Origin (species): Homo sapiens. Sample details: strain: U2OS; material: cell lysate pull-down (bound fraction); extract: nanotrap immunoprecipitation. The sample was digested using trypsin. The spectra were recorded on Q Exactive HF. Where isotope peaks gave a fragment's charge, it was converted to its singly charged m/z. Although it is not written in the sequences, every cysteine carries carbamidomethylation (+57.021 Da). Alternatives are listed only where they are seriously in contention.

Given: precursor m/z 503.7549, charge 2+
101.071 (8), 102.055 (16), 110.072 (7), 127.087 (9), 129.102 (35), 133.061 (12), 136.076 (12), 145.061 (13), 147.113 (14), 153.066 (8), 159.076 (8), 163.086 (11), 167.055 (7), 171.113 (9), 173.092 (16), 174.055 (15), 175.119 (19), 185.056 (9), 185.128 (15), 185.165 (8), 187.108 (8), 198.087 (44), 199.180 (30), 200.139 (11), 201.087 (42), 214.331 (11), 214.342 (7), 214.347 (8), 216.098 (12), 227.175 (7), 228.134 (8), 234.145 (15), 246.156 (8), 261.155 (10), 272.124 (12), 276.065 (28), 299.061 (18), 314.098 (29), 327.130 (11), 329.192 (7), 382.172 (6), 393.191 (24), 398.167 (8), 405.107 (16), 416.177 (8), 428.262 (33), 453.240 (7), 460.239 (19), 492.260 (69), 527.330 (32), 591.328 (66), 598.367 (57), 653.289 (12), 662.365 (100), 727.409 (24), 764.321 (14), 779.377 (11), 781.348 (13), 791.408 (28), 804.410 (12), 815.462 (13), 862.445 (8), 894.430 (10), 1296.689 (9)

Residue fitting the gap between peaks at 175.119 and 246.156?
Gap 71.037: alanine (A), residue mass 71.037.

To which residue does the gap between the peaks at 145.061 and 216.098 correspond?
Gap 71.037: alanine (A), residue mass 71.037.

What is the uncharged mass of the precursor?
1005.495 Da, which is the difference m/z − 1.00728 multiplied by 2.

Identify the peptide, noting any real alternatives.
GSAEAVVM[+15.9949]AR (almost certain)

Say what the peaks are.
175.119: y1, 246.156: y2, 393.191: y3, 492.260: y4, 591.328: y5, 662.365: y6, 791.408: y7, 862.445: y8, 145.061: b2, 216.098: b3, 416.177: b5, 329.192: y3-CH4SO, 428.262: y4-CH4SO, 527.330: y5-CH4SO, 598.367: y6-CH4SO, 727.409: y7-CH4SO, 198.087: b3-H2O, 327.130: b4-H2O, 398.167: b5-H2O, 272.124: int(AEA), 102.055: E immonium

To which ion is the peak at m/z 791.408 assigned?
m/z 791.408 is y7: the last 7 residues (EAVVMAR), charge 1+.